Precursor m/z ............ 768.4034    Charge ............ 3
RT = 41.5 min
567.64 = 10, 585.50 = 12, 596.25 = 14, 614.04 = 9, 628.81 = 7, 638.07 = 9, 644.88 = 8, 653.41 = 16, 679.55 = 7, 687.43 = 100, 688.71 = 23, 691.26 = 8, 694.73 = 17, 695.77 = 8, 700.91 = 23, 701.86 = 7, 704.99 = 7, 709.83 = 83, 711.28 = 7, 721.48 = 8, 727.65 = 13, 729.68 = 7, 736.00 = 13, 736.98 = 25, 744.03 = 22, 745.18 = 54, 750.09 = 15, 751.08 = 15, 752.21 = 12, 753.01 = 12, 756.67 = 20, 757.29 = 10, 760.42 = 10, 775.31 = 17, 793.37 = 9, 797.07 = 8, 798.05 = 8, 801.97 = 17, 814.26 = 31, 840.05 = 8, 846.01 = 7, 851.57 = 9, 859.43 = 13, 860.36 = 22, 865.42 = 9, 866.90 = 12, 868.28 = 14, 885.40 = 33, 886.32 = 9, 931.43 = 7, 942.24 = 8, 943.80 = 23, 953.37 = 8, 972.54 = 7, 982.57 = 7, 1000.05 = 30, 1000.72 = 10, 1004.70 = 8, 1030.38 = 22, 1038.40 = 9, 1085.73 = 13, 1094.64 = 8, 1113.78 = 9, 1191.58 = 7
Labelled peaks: 596.25 -> b11^2+ or b6-H2O, 614.04 -> b6, 653.41 -> b12^2+, 709.83 -> b13^2+, 745.18 -> b14^2+, 801.97 -> y14^2+, 814.26 -> y7, 868.28 -> y8-NH3, 885.40 -> y8, 886.32 -> y8 iso1, 931.43 -> b9, 943.80 -> b18^2+, 1000.72 -> b19^2+, 1191.58 -> b11
Assignment: TGAIDRSVMFINLANDPAIER
Confidence: high
Other possibilities: nothing close
Modifications: none
Formula: C99H163N29O32S
Precursor error: +6.2 ppm
Matched intensity: 32%
Protein: V-type ATP synthase beta chain (atpB, A0A2T5IRH0)
Location: 201-221
Taxon: Trichococcus patagoniensis
Neutral mass: 2302.188 Da
Residues whose order the peaks leave open: T1-R6, V8-M9, F10-I11, N15-A18, E20-R21

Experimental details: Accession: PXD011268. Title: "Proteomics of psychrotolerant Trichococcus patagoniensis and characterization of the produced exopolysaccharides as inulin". Origin (species): Trichococcus patagoniensis. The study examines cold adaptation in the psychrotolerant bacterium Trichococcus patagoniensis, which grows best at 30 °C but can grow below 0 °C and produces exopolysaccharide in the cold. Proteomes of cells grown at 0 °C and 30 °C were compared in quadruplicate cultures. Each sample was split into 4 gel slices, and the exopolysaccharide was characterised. The sample: strain: DSM 18806T; material: cells; treatment: growth at 0 °C; extract: French press lysate, in-gel tryptic digest; fraction: gel slice b. The proteins had been digested by trypsin. Mass spectrometer: LTQ Orbitrap. Fragmentation method: CID. Fragments were measured at unit resolution, so match them within 0.5 m/z.